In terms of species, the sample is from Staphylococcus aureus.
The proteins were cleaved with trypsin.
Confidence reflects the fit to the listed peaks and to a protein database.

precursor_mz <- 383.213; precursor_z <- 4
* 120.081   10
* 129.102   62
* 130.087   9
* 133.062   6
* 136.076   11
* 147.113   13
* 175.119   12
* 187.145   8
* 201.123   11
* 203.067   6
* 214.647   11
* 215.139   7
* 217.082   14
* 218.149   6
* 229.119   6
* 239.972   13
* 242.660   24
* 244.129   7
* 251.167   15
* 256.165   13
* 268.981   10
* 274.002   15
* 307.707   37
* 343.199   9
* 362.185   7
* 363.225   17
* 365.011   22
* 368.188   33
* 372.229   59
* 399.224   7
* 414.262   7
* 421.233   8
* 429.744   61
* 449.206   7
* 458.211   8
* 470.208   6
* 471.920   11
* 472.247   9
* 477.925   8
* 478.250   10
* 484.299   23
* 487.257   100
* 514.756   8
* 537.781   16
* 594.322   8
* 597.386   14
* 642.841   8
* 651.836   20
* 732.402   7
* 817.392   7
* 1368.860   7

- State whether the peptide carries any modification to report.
  No, none.

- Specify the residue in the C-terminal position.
  R, arginine.

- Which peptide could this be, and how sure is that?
  VKDLTDDELGRIR (0.99)

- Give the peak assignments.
  487.26 [y8++] | 429.74 [y7++] | 372.23 [y6++] | 307.71 [y5++] | 484.30 [y4-NH3] | 651.84 [y11++] | 363.23 [y6-H2O++] | 537.78 [y9++] | 251.17 [y4++] | 217.08 [int. TD] | 597.39 [y5-NH3] | 175.12 [y1] | 201.12 [int. DL-CO] | 478.25 [y8-H2O++] | 343.20 [b3] | 594.32 [y10++] | 421.23 [y7-NH3++] | 187.15 [int. LT-CO] | 215.14 [int. LT] | 244.13 [int. KD] | 229.12 [int. DL]

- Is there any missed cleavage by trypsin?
  Yes: after K2 and R11 (2 in all).

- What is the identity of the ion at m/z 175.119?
  You are looking at y1 at m/z 175.119, which corresponds to the last residue (R), charge 1+.